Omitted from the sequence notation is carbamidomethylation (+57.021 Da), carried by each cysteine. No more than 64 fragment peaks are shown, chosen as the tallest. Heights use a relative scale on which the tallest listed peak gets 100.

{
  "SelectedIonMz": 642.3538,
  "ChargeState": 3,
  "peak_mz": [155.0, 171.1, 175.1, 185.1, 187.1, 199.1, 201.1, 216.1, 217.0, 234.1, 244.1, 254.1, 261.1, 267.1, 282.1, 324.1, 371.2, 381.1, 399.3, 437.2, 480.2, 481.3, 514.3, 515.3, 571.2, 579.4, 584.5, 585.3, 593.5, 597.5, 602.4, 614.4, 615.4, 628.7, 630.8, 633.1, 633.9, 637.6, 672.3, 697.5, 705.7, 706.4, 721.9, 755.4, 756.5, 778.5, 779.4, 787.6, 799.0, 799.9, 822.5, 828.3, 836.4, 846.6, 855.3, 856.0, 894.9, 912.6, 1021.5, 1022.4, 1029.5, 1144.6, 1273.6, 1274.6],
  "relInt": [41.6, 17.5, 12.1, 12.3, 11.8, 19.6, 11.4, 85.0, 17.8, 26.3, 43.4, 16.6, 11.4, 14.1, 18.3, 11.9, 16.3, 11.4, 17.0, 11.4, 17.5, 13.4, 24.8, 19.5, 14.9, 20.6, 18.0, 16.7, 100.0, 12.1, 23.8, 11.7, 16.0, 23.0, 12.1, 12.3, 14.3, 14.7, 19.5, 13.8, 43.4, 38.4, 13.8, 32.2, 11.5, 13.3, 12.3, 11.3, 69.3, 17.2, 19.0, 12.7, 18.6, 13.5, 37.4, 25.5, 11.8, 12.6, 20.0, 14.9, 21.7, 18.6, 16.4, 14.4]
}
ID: TNLSVHEDK[Label:13C(6)15N(2)]NR[Label:13C(6)15N(4)]VPYVK[Label:13C(6)15N(2)] [confident, 99%]
Modifications: a heavy SILAC label on K9, a heavy SILAC label on R11 and a heavy SILAC label on K16 | Elemental formula: C65[13C]18H135N17[15N]8O26 | Monoisotopic mass: 1924.0377 Da | Precursor error: +1.0 ppm | Intensity explained: 36% | Cleavages seen: 11 of 15 | Protein: Kinesin-1 heavy chain (KIF5B, P33176) | Protein positions: 151-166 | Organism: Homo sapiens
Annotated peaks: [(155.0, "y1"), (254.1, "y2"), (514.3, "y4"), (779.4, "y6"), (1029.5, "y8"), (1144.6, "y9"), (1273.6, "y10"), (637.6, "y10^2+"), (705.7, "y11^2+"), (799.0, "y13^2+"), (855.3, "y14^2+"), (912.6, "y15^2+"), (216.1, "b2"), (836.4, "b14^2+"), (846.6, "y14-H2O^2+"), (755.4, "y12^2+ or b13^2+"), (1274.6, "y10 iso1")]

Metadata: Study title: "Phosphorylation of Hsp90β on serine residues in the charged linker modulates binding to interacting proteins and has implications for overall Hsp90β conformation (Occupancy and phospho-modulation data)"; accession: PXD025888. The origin of the sample is Homo sapiens. Instrument used: Orbitrap Fusion. Expect fragment mass errors of up to 0.5 m/z.